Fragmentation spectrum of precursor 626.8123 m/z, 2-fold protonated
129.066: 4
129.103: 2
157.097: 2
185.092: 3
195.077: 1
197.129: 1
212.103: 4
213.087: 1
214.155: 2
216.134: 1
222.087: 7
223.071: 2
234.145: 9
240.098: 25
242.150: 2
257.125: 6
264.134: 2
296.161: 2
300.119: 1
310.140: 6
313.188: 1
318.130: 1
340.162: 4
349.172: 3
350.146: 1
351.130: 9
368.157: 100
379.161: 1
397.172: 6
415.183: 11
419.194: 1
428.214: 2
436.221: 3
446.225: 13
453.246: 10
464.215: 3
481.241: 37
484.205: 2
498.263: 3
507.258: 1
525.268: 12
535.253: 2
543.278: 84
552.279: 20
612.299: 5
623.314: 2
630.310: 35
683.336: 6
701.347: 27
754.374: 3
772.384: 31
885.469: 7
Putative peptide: [Gln->pyro-Glu]-QQQLAASPPDSK (prob. 0.99)
Formula: C53H85N15O20 | Backbone bonds with an ion: 9 of 11 | From protein: Regulator of G-protein signaling 3 (RGS3, P49796) | Residues: 668-679 | Species: Homo sapiens | Observed mass: 1251.610 Da | Order not fixed by the main ion series: Q1-Q2, S11-K12
Matched peaks:
129.066: 4 <?>
129.103: 2 <y1-H2O>
157.097: 2 <internal-SP-CO>
185.092: 3 <internal-SP>
195.077: 1 <?>
197.129: 1 <?>
212.103: 4 <a2>
213.087: 1 <internal-PD>
214.155: 2 <internal-QL-CO>
216.134: 1 <y2-H2O>
222.087: 7 <b2-H2O>
223.071: 2 <b2-NH3>
234.145: 9 <y2>
240.098: 25 <b2>
242.150: 2 <internal-QL>
257.125: 6 <internal-QQ>
264.134: 2 <?>
296.161: 2 <?>
300.119: 1 <internal-PDS>
310.140: 6 <internal-PPD>
313.188: 1 <internal-QLA>
318.130: 1 <?>
340.162: 4 <a3>
349.172: 3 <y3>
350.146: 1 <b3-H2O>
351.130: 9 <b3-NH3>
368.157: 100 <b3>
379.161: 1 <?>
397.172: 6 <internal-SPPD>
415.183: 11 <?>
419.194: 1 <?>
428.214: 2 <y4-H2O>
436.221: 3 <?>
446.225: 13 <y4>
453.246: 10 <a4>
464.215: 3 <b4-NH3>
481.241: 37 <b4>
484.205: 2 <?>
498.263: 3 <y10-H2O^2>
507.258: 1 <?>
525.268: 12 <y5-H2O>
535.253: 2 <b5-NH3>
543.278: 84 <y5>
552.279: 20 <b5>
612.299: 5 <y6-H2O>
623.314: 2 <b6>
630.310: 35 <y6>
683.336: 6 <y7-H2O>
701.347: 27 <y7>
754.374: 3 <y8-H2O>
772.384: 31 <y8>
885.469: 7 <y9>

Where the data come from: Source organism: Homo sapiens. Digested with trypsin. The experiment used HCD for fragmentation.